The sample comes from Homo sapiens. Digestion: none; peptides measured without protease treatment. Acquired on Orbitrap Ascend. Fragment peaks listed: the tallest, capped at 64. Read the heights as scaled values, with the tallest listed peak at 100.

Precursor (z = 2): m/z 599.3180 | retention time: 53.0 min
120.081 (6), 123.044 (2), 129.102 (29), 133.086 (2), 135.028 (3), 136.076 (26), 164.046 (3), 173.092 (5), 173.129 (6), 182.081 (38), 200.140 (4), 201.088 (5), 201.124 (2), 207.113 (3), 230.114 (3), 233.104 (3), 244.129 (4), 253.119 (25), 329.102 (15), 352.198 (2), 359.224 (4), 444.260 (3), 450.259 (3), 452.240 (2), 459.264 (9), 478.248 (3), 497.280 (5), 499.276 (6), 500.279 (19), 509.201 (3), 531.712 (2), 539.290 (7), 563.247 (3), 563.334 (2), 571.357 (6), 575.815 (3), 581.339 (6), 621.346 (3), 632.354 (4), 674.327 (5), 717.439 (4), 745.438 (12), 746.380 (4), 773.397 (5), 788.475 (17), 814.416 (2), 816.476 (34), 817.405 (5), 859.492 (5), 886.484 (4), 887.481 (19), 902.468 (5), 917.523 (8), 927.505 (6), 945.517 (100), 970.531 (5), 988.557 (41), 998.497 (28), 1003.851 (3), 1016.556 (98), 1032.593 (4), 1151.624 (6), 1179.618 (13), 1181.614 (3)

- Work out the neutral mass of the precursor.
  It comes to 1196.621 Da, via (m/z − 1.00728) × 2.

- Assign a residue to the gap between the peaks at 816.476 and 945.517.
  The residue matching the gap of 129.041 is glutamate (E), residue mass 129.043.

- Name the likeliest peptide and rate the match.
  1. AKFREIAEAY: 0.99

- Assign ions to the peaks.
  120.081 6 immonium F
123.044 2 none
129.102 29 none
133.086 2 none
135.028 3 none
136.076 26 immonium Y
164.046 3 none
173.092 5 internal-AE-CO
173.129 6 none
182.081 38 y1
200.140 4 b2
201.088 5 internal-AE
201.124 2 none
207.113 3 none
230.114 3 none
233.104 3 none
244.129 4 none
253.119 25 y2
329.102 15 none
352.198 2 none
359.224 4 none
444.260 3 none
450.259 3 none
452.240 2 none
459.264 9 none
478.248 3 none
497.280 5 none
499.276 6 none
500.279 19 none
509.201 3 none
531.712 2 none
539.290 7 none
563.247 3 none
563.334 2 none
571.357 6 none
575.815 3 none
581.339 6 none
621.346 3 none
632.354 4 b5
674.327 5 none
717.439 4 a6
745.438 12 b6
746.380 4 none
773.397 5 none
788.475 17 a7
814.416 2 none
816.476 34 b7
817.405 5 none
859.492 5 none
886.484 4 none
887.481 19 none
902.468 5 none
917.523 8 a8
927.505 6 b8-H2O
945.517 100 b8
970.531 5 none
988.557 41 a9
998.497 28 y8
1003.851 3 none
1016.556 98 b9
1032.593 4 none
1151.624 6 none
1179.618 13 none
1181.614 3 none

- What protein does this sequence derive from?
  DnaJ homolog subfamily B member 9 (DNAJB9, Q9UBS3), residues 65 to 74.

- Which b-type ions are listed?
  b2, b5, b6, b7, b8 and b9.